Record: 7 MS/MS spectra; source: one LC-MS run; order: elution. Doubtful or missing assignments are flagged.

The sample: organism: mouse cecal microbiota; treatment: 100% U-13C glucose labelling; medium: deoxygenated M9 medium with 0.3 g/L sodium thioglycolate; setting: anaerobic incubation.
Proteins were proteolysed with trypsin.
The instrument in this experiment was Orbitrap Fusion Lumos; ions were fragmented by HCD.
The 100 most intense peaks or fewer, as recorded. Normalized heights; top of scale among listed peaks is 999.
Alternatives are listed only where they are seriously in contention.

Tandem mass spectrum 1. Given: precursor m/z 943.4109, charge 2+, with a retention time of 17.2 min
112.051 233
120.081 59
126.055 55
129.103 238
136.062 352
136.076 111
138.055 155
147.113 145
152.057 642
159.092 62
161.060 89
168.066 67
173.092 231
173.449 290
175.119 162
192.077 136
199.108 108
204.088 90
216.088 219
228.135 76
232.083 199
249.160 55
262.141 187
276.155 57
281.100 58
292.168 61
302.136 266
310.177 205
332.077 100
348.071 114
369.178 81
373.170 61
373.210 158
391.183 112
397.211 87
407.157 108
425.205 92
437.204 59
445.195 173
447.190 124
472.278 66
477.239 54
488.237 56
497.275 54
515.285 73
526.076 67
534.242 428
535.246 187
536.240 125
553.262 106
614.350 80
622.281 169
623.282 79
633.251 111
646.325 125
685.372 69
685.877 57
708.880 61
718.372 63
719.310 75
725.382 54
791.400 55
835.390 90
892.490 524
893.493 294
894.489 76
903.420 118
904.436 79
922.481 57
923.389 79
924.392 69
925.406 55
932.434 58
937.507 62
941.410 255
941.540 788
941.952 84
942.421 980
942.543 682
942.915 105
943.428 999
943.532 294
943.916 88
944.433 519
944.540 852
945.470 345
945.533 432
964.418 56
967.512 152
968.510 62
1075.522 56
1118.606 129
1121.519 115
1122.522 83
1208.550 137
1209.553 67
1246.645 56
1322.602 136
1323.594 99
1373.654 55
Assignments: imm Y = 136.076 | y1 = 175.119 | y6 = 622.281 | y6 13C = 623.282 | y8 = 835.390 | b9 = 923.389 | b9 13C = 924.392 | y11 = 1121.519 | y11 13C = 1122.522 | y12 = 1208.550 | y12 13C = 1209.553 | y13 = 1322.602 | y13 13C = 1323.594
Potential peptides:
1. YGDDLNSGTQNVSGSSER (90%)
PTMs: none
Cleavages seen: 7 of 17
Measured neutral mass: 1884.807 Da

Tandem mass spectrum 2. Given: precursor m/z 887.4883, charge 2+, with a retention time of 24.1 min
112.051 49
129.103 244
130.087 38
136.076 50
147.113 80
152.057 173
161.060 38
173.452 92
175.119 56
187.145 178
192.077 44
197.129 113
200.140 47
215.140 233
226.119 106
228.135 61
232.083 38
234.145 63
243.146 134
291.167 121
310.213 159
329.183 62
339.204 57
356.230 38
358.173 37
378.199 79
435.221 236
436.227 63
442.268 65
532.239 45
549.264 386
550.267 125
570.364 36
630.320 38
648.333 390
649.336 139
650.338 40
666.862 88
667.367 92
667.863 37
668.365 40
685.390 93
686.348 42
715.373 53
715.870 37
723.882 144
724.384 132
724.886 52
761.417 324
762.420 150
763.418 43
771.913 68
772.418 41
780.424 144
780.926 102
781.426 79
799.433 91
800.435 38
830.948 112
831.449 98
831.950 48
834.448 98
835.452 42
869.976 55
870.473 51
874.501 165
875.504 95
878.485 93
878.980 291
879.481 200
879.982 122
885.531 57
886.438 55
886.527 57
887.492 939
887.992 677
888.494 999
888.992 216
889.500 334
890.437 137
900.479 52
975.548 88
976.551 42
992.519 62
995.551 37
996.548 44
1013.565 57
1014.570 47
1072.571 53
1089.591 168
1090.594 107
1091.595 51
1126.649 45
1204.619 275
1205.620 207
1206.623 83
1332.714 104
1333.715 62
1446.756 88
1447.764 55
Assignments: y1-H2O = 129.103 | y1-NH3 = 130.087 | y1 = 147.113 | a2 = 187.145 | b2-H2O = 197.129 | internal-IN-CO = 200.140 | b2 = 215.140 | internal-IN = 228.135 | y2 = 234.145 | internal-NK = 243.146 | y3 = 291.167 | b3-H2O = 310.213 | internal-TIN = 329.183 | internal-INK = 356.230 | internal-NKD = 358.173 | y4 = 378.199 | y5 = 435.221 | y5 13C = 436.227 | b4 = 442.268 | y6-NH3 = 532.239 | y6 = 549.264 | y6 13C = 550.267 | b5 = 570.364 | y7-H2O = 630.320 | y7 = 648.333 | y7 13C = 649.336 | y7 13C2 = 650.338 | y13(2+) = 666.862 | y13(2+) 13C = 667.367 | y13(2+) 13C2 = 667.863 | y13(2+) 13C3 = 668.365 | b6 = 685.390 | y14-NH3(2+) = 715.373 | y14-NH3(2+) 13C = 715.870 | y14(2+) = 723.882 | y14(2+) 13C = 724.384 | y14(2+) 13C2 = 724.886 | y8 = 761.417 | y8 13C = 762.420 | y8 13C2 = 763.418 | y15-NH3(2+) = 771.913 | y15-NH3(2+) 13C = 772.418 | y15(2+) = 780.424 | y15(2+) 13C = 780.926 | y15(2+) 13C2 = 781.426 | b7 = 799.433 | b7 13C = 800.435 | y16(2+) = 830.948 | y16(2+) 13C = 831.449 | y16(2+) 13C2 = 831.950 | y9 = 874.501 | y9 13C = 875.504 | p-H2O(2+) = 878.485 | p-NH3(2+) = 878.980 | p-NH3(2+) 13C = 879.481 | p-NH3(2+) 13C2 = 879.982 | p(2+) = 887.492 | p(2+) 13C = 887.992 | p(2+) 13C2 = 888.494 | p(2+) 13C3 = 888.992 | b8 = 900.479 | y10 = 975.548 | y10 13C = 976.551 | b9-H2O = 995.551 | b9-NH3 = 996.548 | b9 = 1013.565 | b9 13C = 1014.570 | y11-NH3 = 1072.571 | y11 = 1089.591 | y11 13C = 1090.594 | y11 13C2 = 1091.595 | b10 = 1126.649 | y12 = 1204.619 | y12 13C = 1205.620 | y12 13C2 = 1206.623 | y13 = 1332.714 | y13 13C = 1333.715 | y14 = 1446.756 | y14 13C = 1447.764
Potential peptides:
1. ITINKDNTIIVNGSGSK (99%)
PTMs: none
Cleavages seen: 16 of 16
Measured neutral mass: 1772.962 Da

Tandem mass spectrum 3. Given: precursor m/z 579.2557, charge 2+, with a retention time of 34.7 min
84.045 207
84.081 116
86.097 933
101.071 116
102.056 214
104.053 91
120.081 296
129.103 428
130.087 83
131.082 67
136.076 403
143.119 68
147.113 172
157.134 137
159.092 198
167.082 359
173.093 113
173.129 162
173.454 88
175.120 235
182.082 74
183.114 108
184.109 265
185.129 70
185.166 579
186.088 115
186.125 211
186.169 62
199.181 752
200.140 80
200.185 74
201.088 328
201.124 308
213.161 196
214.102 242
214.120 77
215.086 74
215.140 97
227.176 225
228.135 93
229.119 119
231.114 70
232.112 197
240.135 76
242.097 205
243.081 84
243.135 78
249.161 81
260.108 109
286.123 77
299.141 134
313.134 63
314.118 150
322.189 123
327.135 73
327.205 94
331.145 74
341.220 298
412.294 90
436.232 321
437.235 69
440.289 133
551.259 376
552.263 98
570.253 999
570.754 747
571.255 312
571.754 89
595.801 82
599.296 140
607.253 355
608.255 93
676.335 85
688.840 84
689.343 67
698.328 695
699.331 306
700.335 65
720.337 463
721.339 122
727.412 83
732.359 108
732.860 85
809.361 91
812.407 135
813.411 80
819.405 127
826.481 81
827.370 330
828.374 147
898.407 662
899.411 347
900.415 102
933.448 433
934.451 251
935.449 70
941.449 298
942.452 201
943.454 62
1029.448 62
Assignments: imm E-H2O = 84.045 | a1 = 101.071 | imm E = 102.056 | imm M = 104.053 | imm F = 120.081 | y1 = 175.120 | a2 = 232.112 | b2-H2O = 242.097 | b2-NH3 = 243.081 | b2 = 260.108 | b3-H2O = 313.134 | b3-NH3 = 314.118 | y2 = 322.189 | b3 = 331.145 | y3 = 436.232 | y3 13C = 437.235 | y4 = 551.259 | y4 13C = 552.263 | p-H2O(2+) = 570.253 | p-H2O(2+) 13C = 570.754 | p-H2O(2+) 13C2 = 571.255 | p-H2O(2+) 13C3 = 571.754 | b5 = 607.253 | b5 13C = 608.255 | y5 = 698.328 | y5 13C = 699.331 | y5 13C2 = 700.335 | y6-H2O = 809.361 | y6 = 827.370 | y6 13C = 828.374 | y7 = 898.407 | y7 13C = 899.411 | y7 13C2 = 900.415 | y8 = 1029.448
Potential peptides:
1. QMAEFDNFR (99%)
PTMs: none
Cleavages seen: 8 of 8
Measured neutral mass: 1156.497 Da

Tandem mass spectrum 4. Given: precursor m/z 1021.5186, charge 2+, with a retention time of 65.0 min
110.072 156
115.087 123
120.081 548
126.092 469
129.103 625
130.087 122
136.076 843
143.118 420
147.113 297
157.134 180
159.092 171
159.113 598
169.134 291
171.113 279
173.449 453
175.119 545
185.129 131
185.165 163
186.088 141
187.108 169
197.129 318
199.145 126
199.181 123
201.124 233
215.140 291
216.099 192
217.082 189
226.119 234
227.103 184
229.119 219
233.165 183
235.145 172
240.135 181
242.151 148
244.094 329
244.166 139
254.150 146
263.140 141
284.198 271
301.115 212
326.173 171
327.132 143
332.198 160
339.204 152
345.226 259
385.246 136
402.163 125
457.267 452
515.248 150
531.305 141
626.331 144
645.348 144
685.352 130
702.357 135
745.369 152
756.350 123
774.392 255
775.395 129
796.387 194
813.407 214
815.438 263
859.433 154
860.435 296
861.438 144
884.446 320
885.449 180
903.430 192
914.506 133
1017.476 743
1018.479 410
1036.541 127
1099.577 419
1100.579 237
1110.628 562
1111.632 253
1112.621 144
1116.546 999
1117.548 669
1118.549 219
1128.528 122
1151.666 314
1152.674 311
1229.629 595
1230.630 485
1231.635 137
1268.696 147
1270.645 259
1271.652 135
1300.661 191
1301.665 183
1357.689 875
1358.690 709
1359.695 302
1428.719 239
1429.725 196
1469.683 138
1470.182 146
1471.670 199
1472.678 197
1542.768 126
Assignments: a2 = 143.118 | imm W = 159.092 | b2 = 171.113 | y1 = 175.119 | internal-GAI = 242.151 | b3 = 284.198 | internal-DNA = 301.115 | y3 = 345.226 | b4 = 385.246 | internal-TDNA = 402.163 | y4 = 531.305 | y5 = 645.348 | b7 = 685.352 | y6 = 774.392 | y6 13C = 775.395 | b9-NH3 = 796.387 | b9 = 813.407 | y7 = 903.430 | y8 = 1017.476 | y8 13C = 1018.479 | y9 = 1116.546 | y9 13C = 1117.548 | y9 13C2 = 1118.549 | y10 = 1229.629 | y10 13C = 1230.630 | y10 13C2 = 1231.635 | y11 = 1300.661 | y11 13C = 1301.665 | y12 = 1357.689 | y12 13C = 1358.690 | y12 13C2 = 1359.695 | y13 = 1428.719 | y13 13C = 1429.725 | y14 = 1542.768
Potential peptides:
1. AVITDNAGAIVNEENWGLR (99%)
PTMs: none
Cleavages seen: 16 of 18
Measured neutral mass: 2041.023 Da

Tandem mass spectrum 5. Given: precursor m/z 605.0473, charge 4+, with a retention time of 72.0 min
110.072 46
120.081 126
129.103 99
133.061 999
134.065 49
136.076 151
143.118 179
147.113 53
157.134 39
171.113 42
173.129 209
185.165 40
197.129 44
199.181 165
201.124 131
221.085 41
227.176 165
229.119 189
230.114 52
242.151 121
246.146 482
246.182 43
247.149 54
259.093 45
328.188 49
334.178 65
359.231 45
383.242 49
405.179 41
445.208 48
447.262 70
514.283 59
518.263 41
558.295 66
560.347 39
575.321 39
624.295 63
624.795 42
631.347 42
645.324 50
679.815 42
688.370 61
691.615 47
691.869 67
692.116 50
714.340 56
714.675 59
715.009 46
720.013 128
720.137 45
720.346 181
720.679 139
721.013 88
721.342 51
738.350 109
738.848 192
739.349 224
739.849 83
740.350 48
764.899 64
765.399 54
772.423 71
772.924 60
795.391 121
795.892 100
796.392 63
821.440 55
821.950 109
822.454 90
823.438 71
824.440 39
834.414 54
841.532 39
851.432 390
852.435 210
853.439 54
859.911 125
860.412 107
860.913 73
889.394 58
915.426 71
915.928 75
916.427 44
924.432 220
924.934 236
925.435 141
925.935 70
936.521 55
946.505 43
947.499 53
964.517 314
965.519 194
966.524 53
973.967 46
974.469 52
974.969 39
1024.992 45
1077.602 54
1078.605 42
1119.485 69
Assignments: imm H = 110.072 | y1-H2O = 129.103 | y1 = 147.113 | b3 = 242.151 | y2 = 246.182 | y3 = 383.242 | y4 = 514.283 | y10(2+) = 624.295 | y10(2+) 13C = 624.795 | y5 = 645.324 | y11-NH3(2+) = 679.815 | b13-NH3(2+) = 691.869 | y12(2+) = 738.848 | y12(2+) 13C = 739.349 | y12(2+) 13C2 = 739.849 | y12(2+) 13C3 = 740.350 | b14(2+) = 764.899 | b14(2+) 13C = 765.399 | y13(2+) = 795.391 | y13(2+) 13C = 795.892 | y13(2+) 13C2 = 796.392 | y14(2+) = 859.911 | y14(2+) 13C = 860.412 | y14(2+) 13C2 = 860.913 | y7 = 889.394 | y15-H2O(2+) = 915.426 | y15-H2O(2+) 13C = 915.928 | y15-H2O(2+) 13C2 = 916.427 | y15(2+) = 924.432 | y15(2+) 13C = 924.934 | y15(2+) 13C2 = 925.435 | y15(2+) 13C3 = 925.935 | y16(2+) = 973.967 | y16(2+) 13C = 974.469 | y16(2+) 13C2 = 974.969 | y9 = 1119.485
Potential peptides:
1. AGIQTVEELTQKTEDEMMHVK (99%)
PTMs: none
Cleavages seen: 14 of 20
Measured neutral mass: 2416.160 Da

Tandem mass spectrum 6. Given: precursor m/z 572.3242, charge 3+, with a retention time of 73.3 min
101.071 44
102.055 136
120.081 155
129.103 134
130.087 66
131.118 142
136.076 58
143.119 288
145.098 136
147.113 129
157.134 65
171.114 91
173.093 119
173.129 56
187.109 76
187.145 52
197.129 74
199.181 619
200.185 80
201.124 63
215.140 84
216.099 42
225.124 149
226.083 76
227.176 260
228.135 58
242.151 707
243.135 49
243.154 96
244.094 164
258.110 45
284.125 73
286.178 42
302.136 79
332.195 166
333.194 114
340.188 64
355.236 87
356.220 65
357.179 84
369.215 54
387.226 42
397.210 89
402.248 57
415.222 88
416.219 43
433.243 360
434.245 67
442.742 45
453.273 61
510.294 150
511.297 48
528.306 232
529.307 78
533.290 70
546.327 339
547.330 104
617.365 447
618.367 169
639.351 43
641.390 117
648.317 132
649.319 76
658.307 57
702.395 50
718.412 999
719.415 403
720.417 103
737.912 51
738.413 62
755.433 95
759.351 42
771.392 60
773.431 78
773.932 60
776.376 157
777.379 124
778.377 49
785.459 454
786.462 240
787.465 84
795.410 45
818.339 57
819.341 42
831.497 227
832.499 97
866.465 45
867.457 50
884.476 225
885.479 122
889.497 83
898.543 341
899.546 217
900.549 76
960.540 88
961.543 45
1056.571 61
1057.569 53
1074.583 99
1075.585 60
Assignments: imm Q = 101.071 | imm E = 102.055 | y1-H2O = 129.103 | y1-NH3 = 130.087 | internal-TA-CO = 145.098 | y1 = 147.113 | internal-TA = 173.093 | internal-LT-CO = 187.145 | internal-LT-H2O = 197.129 | a2 = 199.181 | a2 13C = 200.185 | internal-LT = 215.140 | internal-NE-CO = 216.099 | internal-IE-H2O = 225.124 | internal-NE-H2O = 226.083 | b2 = 227.176 | internal-IN = 228.135 | internal-IE = 243.135 | internal-NE = 244.094 | internal-ETA-H2O = 284.125 | internal-TAI = 286.178 | internal-ETA = 302.136 | y3 = 332.195 | b3 = 356.220 | internal-INE = 357.179 | internal-TAIT = 387.226 | internal-IETA = 415.222 | y4-NH3 = 416.219 | y4 = 433.243 | y4 13C = 434.245 | b5-H2O = 510.294 | b5-H2O 13C = 511.297 | b5 = 528.306 | b5 13C = 529.307 | y5 = 546.327 | y5 13C = 547.330 | y6 = 617.365 | y6 13C = 618.367 | b6 = 641.390 | y7 = 718.412 | y7 13C = 719.415 | y7 13C2 = 720.417 | b7-NH3 = 738.413 | b7 = 755.433 | y8 = 831.497 | y8 13C = 832.499 | b8-H2O = 866.465 | b8-NH3 = 867.457 | b8 = 884.476 | b8 13C = 885.479 | y9 = 960.540 | y9 13C = 961.543 | y10-H2O = 1056.571 | y10-H2O 13C = 1057.569 | y10 = 1074.583 | y10 13C = 1075.585
Potential peptides:
1. IIETAINELTAITGQK (50%)
2. LIETAINEITAITGQK (50%)
The I/L forms fit the peaks equally well.
Measured neutral mass: 1713.951 Da

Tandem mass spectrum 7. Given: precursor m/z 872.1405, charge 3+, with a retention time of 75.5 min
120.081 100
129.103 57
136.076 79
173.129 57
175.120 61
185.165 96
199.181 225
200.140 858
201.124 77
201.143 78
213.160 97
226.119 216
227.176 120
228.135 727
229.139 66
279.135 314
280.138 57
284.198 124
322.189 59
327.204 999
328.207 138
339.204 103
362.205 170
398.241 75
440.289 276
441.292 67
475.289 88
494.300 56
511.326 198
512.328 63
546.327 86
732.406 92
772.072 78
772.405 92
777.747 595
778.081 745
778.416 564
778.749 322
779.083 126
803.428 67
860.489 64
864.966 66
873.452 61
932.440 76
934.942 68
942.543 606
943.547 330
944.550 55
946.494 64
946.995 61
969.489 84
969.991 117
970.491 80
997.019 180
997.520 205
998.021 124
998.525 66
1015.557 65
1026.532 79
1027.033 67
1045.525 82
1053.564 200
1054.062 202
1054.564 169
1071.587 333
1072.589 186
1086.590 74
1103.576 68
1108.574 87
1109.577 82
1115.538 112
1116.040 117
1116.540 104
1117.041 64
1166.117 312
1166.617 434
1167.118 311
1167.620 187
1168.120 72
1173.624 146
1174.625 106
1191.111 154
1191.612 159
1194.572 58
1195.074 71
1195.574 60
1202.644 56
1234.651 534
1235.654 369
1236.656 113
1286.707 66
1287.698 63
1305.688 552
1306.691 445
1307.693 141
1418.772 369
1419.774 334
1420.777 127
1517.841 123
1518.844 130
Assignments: imm Y = 136.076 | y1 = 175.120 | b3 = 284.198 | y21(3+) = 777.747 | y21(3+) 13C = 778.081 | y21(3+) 13C2 = 778.416 | y21(3+) 13C3 = 778.749 | y16(2+) = 864.966 | y17(2+) = 946.494 | y17(2+) 13C = 946.995 | y18(2+) = 997.019 | y18(2+) 13C = 997.520 | y18(2+) 13C2 = 998.021 | y18(2+) 13C3 = 998.525 | y9 = 1015.557 | y19(2+) = 1053.564 | y19(2+) 13C = 1054.062 | y19(2+) 13C2 = 1054.564 | b10 = 1086.590 | y21(2+) = 1166.117 | y21(2+) 13C = 1166.617 | y21(2+) 13C2 = 1167.118 | y21(2+) 13C3 = 1167.620 | y11 = 1173.624 | y11 13C = 1174.625 | y12 = 1286.707
Potential peptides:
1. LGIPQITYAEEIISADNGEVVVKR (90%)
PTMs: none
Cleavages seen: 10 of 23
Measured neutral mass: 2613.400 Da
Probably mixed in: NIVIAYEPIWAIGTGK, charge 2, m/z 872.98; its peaks: b2 = 228.135 | b3 = 327.204 | y4 = 362.205 | b4 = 440.289 | y5 = 475.289 | b5 = 511.326 | y6 = 546.327 | y7 = 732.406 | b7 = 803.428 | y9 = 942.543 | y10 = 1071.587 | y11 = 1234.651 | y12 = 1305.688 | y13 = 1418.772 | y14 = 1517.841